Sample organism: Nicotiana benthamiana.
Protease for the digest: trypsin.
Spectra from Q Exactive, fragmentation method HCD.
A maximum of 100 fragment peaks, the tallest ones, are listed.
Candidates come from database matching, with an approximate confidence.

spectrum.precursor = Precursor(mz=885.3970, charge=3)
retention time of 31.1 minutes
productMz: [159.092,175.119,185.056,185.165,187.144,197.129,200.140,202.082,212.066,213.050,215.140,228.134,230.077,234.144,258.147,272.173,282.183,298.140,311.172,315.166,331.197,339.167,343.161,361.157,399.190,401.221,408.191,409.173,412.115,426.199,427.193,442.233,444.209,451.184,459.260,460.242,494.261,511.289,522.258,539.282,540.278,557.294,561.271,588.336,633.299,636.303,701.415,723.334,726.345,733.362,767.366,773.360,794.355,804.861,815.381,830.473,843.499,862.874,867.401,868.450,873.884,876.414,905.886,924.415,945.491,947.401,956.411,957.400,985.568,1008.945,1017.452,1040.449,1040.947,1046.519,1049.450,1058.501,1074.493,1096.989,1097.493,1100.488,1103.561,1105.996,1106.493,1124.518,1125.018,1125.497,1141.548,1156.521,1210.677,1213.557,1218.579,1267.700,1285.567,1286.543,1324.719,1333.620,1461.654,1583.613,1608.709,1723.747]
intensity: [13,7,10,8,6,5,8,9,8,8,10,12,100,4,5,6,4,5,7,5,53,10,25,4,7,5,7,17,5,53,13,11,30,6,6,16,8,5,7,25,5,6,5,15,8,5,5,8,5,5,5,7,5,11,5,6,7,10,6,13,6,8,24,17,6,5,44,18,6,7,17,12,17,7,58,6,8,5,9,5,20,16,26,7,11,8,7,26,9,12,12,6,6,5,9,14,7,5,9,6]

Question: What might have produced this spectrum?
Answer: DNLTLWTSDM[+15.9949]QDDGTDEIKEPSK
Confidence in the match: near certain
Runners-up: none

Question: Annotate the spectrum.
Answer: b2 230.077; y18^2 1049.450; b4-H2O 426.199; y3 331.197; y17^2 956.411; b4 444.209; y20^2 1156.521; y19^2 13C 1106.493; b3 343.161; b5-H2O 539.282; y16^2 905.886; y10 1103.561; y18-NH3^2 1040.947; y17-CH4SO^2 924.415; y18-CH4SO^2 1017.452; y4 460.242; y19^2 1105.996; y5 588.336; y12 1333.620; imm(W) 159.092; y18-H2O^2 1040.449; internal NL 228.134; y11 1218.579; y4-H2O 442.233; y20-CH4SO^2 13C 1125.018; y14^2 804.861; internal LT 215.140; y19-NH3^2 1097.493; a2 202.082; y14 1608.709; b2-H2O 212.066; b2-NH3 213.050; internal NL-CO 200.140; y13 1461.654; y20-CH4SO^2 1124.518; b5 557.294; y15 1723.747; y16-CH4SO^2 873.884; y8 945.491; y7 830.473; internal LT-CO 187.144; internal TLW 401.221; y19-H2O^2 1096.989; y6 701.415; internal LT-H2O 197.129; y17-H2O^2 947.401; a3 315.166; b6-NH3 726.345; internal KE 258.147; y2 234.144